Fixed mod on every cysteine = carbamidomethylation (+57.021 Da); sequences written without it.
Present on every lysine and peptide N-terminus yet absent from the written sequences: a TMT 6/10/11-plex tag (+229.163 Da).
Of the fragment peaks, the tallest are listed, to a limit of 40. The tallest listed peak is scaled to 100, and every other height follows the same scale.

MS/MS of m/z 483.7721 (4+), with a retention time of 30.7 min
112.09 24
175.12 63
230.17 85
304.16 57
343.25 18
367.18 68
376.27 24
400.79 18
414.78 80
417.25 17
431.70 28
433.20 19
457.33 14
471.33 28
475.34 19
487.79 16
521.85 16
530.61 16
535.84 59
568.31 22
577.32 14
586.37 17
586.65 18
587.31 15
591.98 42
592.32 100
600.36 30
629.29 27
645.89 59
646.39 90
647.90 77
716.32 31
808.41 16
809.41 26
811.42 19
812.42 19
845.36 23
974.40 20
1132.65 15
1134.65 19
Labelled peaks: 112.09 (imm(R-NH3)); 175.12 (y1); 230.17 (whole tag); 304.16 (y2); 343.25 (b1); 367.18 (y6++); 414.78 (b3++); 431.70 (y7++); 433.20 (y3); 471.33 (b4++); 530.61 (y11+++); 535.84 (b5++); 600.36 (b6++); 629.29 (y5-NH3); 716.32 (y6-NH3); 845.36 (y7-NH3); 974.40 (y8-NH3)
Proposed sequence: LQKLEESGREER 0.99
Elemental formula: C76[13C]8H144N22[15N]2O27
Species: Mus musculus
Neutral mass: 1931.059 Da

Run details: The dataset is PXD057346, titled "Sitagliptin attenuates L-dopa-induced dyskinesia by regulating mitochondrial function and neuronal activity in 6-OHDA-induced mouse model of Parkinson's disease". Sample species: Mus musculus. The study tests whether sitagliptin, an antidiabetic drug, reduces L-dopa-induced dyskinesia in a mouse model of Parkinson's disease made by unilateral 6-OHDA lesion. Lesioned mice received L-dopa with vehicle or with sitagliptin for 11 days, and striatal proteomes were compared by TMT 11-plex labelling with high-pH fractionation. The sample: run type: fraction series; material: striatum; mixed conditions: vehicle + L-dopa and sitagliptin + L-dopa; fraction: fraction 01. Protease for the digest: trypsin. Instrument: Orbitrap Exploris 240, HCD.